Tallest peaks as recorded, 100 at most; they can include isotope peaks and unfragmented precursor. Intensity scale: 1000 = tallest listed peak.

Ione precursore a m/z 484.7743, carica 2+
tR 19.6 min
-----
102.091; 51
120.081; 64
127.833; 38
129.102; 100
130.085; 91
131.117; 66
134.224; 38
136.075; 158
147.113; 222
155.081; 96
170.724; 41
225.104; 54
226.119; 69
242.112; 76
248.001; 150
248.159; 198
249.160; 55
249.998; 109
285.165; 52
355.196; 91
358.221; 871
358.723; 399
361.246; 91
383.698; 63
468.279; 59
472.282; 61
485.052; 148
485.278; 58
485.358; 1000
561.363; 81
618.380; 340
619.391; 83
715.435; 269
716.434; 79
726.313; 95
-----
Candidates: {"(-17.03)-QAAPGSIITK": "99%"}
PTMs: cyclisation to pyroglutamate on the N-terminus
Chemical formula: C43H73N11O14
Calculated monoisotopic mass: 967.5338 Da
Bond coverage: 6 of 9
Observed mass: 967.534 Da
Order not fixed by the main ion series: Q1-A3, S6-I7
Fragment matches:
y1 +K: 147.113
y2 +T: 248.159
y3 +I: 361.246
y5 +SI: 561.363
y6 +G: 618.380
y7 +P: 715.435
y7++: 358.221
y1-H2O: 129.102
y1-NH3: 130.085
a2: 155.081
a3: 226.119
int. PGS: 242.112
int. PGSI: 355.196
int. PGSII: 468.279
y2 M+1: 249.160
y7++ M+1: 358.723
y7 M+1: 716.434

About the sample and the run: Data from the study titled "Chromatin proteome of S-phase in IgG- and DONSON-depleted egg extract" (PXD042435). Source species: Xenopus laevis. The sample: material: egg extract replicating chromatin; fraction: band 02. Proteins were cut into peptides with trypsin. Measured on Orbitrap Fusion Lumos.